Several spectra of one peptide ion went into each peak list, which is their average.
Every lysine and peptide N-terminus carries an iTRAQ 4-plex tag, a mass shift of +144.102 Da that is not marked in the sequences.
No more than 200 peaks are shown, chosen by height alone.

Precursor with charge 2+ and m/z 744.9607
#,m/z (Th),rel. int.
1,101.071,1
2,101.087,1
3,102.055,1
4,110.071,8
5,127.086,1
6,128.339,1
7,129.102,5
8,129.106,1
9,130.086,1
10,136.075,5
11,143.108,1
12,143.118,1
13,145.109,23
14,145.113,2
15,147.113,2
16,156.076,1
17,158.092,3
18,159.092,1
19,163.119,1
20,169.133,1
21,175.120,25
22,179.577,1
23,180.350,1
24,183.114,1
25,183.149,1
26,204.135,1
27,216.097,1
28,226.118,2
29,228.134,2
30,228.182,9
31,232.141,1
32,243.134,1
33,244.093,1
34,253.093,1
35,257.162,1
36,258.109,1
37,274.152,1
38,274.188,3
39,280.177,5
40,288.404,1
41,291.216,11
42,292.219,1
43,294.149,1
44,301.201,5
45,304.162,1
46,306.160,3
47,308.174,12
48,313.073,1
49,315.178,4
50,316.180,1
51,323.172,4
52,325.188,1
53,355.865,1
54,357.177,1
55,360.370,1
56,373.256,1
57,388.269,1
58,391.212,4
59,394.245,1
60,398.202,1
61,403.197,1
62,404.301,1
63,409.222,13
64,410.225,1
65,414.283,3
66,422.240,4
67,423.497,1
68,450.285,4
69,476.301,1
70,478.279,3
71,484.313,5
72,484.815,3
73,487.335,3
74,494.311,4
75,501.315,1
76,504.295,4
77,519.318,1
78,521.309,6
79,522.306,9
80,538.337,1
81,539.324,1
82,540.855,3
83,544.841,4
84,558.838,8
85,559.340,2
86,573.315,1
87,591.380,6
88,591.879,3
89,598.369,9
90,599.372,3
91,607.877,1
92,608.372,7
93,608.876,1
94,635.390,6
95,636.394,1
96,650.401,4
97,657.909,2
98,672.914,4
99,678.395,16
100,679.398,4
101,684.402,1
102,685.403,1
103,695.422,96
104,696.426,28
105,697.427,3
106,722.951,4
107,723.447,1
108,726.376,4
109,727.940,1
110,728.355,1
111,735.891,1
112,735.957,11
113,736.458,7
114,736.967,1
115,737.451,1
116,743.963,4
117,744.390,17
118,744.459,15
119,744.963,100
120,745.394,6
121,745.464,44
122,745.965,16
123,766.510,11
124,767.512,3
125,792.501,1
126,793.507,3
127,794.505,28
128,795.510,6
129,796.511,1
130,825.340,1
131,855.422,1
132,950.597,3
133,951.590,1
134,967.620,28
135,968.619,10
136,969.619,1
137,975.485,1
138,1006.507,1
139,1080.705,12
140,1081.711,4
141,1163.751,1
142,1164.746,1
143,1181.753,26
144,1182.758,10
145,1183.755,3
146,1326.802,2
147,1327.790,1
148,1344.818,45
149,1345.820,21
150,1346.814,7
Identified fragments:
744.963  precursor 2+
695.422  y6
745.464  precursor 2+ isotope
794.505  b4
967.620  y7
696.426  y6 isotope
1181.753  y9
175.120  y1
145.109  tag ion
745.965  precursor 2+ 2nd isotope
678.395  y6-NH3
409.222  b2
1080.705  y8
308.174  b1
735.957  precursor-H2O 2+
766.510  a4
1182.758  y9 isotope
968.619  y7 isotope
522.306  b3
598.369  y5
558.838  b7 2+
608.372  b8 2+
736.458  precursor-H2O 2+ isotope
521.309  internal PPQVV
795.510  b4 isotope
591.380  y9 2+
484.313  y7 2+
136.075  immonium Y
280.177  a1
1081.711  y8 isotope
679.398  y6-NH3 isotope
422.240  internal PPQV
494.311  a3
504.295  b3-H2O
323.172  internal PPQ
391.212  b2-H2O
599.372  y5 isotope
540.855  y8 2+
158.092  y1-NH3
591.879  y9 2+ isotope
1183.755  y9 2nd isotope
950.597  y7-NH3
484.815  y7 2+ isotope
767.512  a4 isotope
274.188  y2
487.335  internal TIK
697.427  y6 2nd isotope
657.909  b9 2+
228.134  internal QV
226.118  internal PQ
559.340  b7 2+ isotope
969.619  y7 2nd isotope
410.225  b2 isotope
796.511  b4 2nd isotope
257.162  y2-NH3
1164.746  y9-H2O isotope
501.315  y4
951.590  y7-NH3 isotope
608.876  b8 2+ isotope
736.967  precursor-H2O 2+ 2nd isotope
1163.751  y9-H2O
373.256  y3
325.188  internal PQV
101.071  immonium Q
Sequence: YTIKPPQVVR (confidence 99%)
Chemical formula: C64[13C]6H117N17[15N]2O16; Theoretical neutral mass: 1487.9068 Da; Cleavages seen: 9 of 9; Order not shown by the fragments: none

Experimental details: Material from Plasmodium falciparum was analysed. Fragmentation = HCD.